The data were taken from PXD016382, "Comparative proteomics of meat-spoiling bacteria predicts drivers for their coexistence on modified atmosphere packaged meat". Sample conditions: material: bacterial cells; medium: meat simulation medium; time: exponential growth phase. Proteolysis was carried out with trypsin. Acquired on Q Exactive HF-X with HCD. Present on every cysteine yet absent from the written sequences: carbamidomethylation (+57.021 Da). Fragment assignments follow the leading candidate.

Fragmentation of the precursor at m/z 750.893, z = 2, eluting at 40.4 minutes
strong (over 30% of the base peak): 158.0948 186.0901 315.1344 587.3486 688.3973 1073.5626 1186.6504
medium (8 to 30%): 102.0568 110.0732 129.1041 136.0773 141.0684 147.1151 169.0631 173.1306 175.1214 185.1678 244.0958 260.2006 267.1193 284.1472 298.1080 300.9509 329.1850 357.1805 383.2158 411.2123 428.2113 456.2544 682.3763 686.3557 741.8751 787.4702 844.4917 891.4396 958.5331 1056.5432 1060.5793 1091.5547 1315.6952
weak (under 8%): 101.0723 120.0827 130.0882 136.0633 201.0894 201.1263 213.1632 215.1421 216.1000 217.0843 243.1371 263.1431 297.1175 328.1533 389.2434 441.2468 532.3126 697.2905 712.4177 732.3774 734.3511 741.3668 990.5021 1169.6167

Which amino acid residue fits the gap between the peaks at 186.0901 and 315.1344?
The spacing comes out at 129.0443. That corresponds to glutamate (E), residue mass 129.0426.

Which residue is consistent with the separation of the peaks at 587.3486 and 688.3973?
A difference of 101.0487 is observed; it matches threonine (T), residue mass 101.0477.

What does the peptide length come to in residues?
The peptide is 14 residues long.

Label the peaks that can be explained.
147.1151 → y(1)+
260.2006 → y(2)+
389.2434 → y(3)+
587.3486 → y(5)+
688.3973 → y(6)+
787.4702 → y(7)+
844.4917 → y(8)+
958.5331 → y(9)+
1073.5626 → y(10)+
1186.6504 → y(11)+
1315.6952 → y(12)+
186.0901 → b(2)+
315.1344 → b(3)+
129.1041 → y(1)-H2O+
130.0882 → y(1)-NH3+
1056.5432 → y(10)-NH3+
1169.6167 → y(11)-NH3+
169.0631 → b(2)-NH3+
298.1080 → b(3)-NH3+
697.2905 → b(7)-NH3+
158.0948 → a(2)+
173.1306 → int VT-CO
201.0894 → int AE
201.1263 → int VT
215.1421 → int EI-CO
243.1371 → int EI
328.1533 → int PTE
102.0568 → imm(E)

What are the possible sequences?
NAEIDNGVTPTELK [99%]

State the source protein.
Putative magnesium efflux pump (BTBSAS_10119, A0A2X0RVI5, Brochothrix thermosphacta), residues 172 to 185; it is shared, with other genes numbering 1.

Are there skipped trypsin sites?
No.

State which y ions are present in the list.
y1, y2, y3, y5, y6, y7, y8, y9, y10, y11 and y12.

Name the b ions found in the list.
b2 and b3.